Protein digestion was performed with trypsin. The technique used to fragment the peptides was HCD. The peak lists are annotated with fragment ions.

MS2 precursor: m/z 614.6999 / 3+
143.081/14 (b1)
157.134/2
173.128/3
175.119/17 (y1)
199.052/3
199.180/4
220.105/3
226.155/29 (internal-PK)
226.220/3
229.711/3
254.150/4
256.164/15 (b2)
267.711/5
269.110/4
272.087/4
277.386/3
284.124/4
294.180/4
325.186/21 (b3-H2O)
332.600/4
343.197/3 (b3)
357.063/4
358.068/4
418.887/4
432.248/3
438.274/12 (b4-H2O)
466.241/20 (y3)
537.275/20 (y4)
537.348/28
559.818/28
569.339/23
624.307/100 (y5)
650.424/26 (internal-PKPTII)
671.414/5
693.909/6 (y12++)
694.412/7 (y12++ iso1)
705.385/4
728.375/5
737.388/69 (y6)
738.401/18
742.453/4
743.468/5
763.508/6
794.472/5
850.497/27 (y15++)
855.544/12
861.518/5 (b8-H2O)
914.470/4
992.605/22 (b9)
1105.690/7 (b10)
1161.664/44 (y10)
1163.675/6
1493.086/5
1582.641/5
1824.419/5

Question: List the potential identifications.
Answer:
1. [Carbamyl]-VLSLPKPTIILSAYQR: high, 99%

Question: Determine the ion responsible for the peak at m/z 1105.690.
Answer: The ion at m/z 1105.690 is b10, corresponding to the first 10 residues (VLSLPKPTII), charge 1+.